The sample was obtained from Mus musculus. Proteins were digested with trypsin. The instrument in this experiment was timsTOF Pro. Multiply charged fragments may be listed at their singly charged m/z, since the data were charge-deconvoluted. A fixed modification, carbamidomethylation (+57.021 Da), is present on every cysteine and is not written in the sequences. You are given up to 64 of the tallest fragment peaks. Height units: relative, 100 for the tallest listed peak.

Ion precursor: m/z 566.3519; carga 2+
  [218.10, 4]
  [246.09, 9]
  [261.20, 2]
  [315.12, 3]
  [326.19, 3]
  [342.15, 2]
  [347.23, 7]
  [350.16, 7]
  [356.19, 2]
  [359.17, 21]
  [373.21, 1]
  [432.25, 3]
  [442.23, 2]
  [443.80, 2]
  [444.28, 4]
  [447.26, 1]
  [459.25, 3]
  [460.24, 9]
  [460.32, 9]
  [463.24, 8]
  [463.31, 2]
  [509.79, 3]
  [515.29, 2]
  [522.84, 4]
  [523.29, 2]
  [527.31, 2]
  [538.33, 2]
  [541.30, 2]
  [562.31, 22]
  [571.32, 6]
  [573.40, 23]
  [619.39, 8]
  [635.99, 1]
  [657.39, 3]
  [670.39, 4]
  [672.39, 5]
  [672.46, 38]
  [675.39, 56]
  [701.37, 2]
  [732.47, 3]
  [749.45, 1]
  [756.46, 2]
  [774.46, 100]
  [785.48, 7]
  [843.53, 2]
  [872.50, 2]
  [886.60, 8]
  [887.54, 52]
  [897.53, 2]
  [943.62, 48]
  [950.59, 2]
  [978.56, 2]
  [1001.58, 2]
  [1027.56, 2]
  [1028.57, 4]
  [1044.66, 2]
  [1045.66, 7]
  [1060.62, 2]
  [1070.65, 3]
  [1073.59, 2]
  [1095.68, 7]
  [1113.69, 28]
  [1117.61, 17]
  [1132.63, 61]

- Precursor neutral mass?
  Subtract 1.00728 from the m/z and multiply the result by 2: 1130.689 Da.

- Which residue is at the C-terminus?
  The residue is lysine (K).

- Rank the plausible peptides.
  STGK[+86.0368]VLLSLK
Conf.: high

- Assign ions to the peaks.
  m/z 347.23: y3
m/z 373.21: int(TGK[+86.0368])
m/z 432.25: a4
m/z 442.23: b4-H2O
m/z 443.80: y7^2
m/z 460.24: b4
m/z 460.32: y4
m/z 463.31: y8-H2O^2
m/z 522.84: y9^2
m/z 541.30: b5-H2O
m/z 573.40: y5
m/z 672.39: b6
m/z 672.46: y6
m/z 785.48: b7
m/z 872.50: b8
m/z 886.60: y7
m/z 943.62: y8
m/z 1044.66: y9